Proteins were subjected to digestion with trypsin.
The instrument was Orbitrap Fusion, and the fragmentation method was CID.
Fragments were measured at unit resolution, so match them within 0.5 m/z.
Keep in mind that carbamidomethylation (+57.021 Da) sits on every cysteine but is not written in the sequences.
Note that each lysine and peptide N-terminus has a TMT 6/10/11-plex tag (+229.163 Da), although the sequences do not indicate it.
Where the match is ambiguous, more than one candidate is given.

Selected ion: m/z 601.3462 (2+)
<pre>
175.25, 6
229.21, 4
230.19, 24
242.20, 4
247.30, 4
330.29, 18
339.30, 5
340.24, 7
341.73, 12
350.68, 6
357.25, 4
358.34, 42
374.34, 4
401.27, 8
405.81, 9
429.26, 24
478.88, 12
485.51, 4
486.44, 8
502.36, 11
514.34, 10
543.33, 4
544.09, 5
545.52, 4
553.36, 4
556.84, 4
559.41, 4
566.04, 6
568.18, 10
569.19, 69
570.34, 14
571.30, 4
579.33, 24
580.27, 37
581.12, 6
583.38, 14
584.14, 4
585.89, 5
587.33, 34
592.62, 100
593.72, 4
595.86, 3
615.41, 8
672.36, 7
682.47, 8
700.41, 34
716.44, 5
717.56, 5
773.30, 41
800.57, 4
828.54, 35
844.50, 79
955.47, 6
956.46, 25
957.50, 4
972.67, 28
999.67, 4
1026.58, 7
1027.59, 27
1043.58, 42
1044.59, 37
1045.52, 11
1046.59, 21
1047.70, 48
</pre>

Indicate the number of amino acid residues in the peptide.
9 residues in total.

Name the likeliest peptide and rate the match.
QAGTLQQAR (prob. 0.99)

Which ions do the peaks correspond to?
175.25 is y1, 374.34 is y3, 502.36 is y4, 615.41 is y5, 716.44 is y6, 773.30 is y7, 844.50 is y8, 358.34 is b1, 429.26 is b2, 587.33 is b4, 700.41 is b5, 828.54 is b6, 956.46 is b7, 1027.59 is b8, 229.21 is y2-NH3, 357.25 is y3-NH3, 682.47 is b5-H2O, 330.29 is a1, 401.27 is a2, 559.41 is a4, 800.57 is a6, 999.67 is a8, 592.62 is p-H2O++, 957.50 is b7 isotope

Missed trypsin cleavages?
No.

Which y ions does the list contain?
y1, y3, y4, y5, y6, y7 and y8.